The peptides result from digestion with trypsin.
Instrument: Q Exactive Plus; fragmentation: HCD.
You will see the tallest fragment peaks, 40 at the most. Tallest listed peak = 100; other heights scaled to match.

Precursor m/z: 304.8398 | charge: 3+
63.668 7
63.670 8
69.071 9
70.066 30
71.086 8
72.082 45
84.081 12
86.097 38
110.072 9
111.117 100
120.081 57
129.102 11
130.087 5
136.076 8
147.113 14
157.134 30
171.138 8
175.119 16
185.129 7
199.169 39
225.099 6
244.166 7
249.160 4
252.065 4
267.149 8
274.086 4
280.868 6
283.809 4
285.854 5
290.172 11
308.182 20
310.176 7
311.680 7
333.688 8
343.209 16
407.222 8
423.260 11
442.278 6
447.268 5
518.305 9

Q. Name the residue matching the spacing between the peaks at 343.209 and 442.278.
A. The gap amounts to 99.069; the matching residue is valine (V) at residue mass 99.068.

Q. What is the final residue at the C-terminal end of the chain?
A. Residue: arginine (R).

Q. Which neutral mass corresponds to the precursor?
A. Neutral mass = 3 × (m/z − 1.00728) = 911.498 Da.

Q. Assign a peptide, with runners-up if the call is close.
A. VFSHVPAR - high

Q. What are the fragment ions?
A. y1 at 175.119, y3 at 343.209, y4 at 442.278, y5++ at 290.172, y6++ at 333.688, y7++ at 407.222, imm. P at 70.066, imm. V at 72.082, imm. H at 110.072, imm. F at 120.081

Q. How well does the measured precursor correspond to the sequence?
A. m/z (calc) = 304.8399; error = -0.2 ppm.

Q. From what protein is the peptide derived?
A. Phospholipase A2 activating protein homolog (Plap, Q9GUB1), residues 303 to 310.

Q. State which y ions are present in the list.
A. y1, y3, y4, y5, y6 and y7.

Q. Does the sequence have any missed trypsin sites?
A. No site was missed.